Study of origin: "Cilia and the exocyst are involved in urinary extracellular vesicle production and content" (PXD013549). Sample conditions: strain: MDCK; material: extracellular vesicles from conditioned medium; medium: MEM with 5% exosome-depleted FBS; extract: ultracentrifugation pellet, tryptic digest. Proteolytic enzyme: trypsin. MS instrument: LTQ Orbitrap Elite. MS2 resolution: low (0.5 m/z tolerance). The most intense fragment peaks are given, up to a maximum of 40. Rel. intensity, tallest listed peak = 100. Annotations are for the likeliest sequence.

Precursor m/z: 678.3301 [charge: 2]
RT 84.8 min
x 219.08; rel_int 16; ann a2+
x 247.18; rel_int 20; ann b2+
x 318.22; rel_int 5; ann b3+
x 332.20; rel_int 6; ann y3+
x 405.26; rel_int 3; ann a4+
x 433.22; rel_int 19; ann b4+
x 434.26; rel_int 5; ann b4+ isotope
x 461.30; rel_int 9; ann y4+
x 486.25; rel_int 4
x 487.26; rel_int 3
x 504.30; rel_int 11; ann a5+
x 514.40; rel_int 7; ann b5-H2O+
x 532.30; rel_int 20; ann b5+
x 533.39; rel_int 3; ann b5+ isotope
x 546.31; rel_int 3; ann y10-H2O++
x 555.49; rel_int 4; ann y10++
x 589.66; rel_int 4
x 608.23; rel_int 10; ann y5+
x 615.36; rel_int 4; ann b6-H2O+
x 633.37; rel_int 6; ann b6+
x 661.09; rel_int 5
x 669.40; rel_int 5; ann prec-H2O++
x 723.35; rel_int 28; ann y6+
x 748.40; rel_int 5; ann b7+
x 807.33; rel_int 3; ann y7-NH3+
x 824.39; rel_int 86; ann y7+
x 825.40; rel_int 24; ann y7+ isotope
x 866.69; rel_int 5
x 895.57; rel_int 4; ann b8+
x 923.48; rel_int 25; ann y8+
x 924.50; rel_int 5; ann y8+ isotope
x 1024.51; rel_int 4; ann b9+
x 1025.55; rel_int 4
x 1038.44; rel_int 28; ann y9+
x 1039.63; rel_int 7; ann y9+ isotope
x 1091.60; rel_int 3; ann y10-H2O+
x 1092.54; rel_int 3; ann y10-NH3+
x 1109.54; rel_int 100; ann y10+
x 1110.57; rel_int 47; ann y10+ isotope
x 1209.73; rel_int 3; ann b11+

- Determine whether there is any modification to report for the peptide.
  None.

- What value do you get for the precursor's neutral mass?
  1354.646 Da = 2 × (m/z − 1.00728).

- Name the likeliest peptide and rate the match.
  {"FVADVTDFEGQK": "99%"}

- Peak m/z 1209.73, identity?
  m/z 1209.73: b11+, the first 11 residues (FVADVTDFEGQ), charge 1+.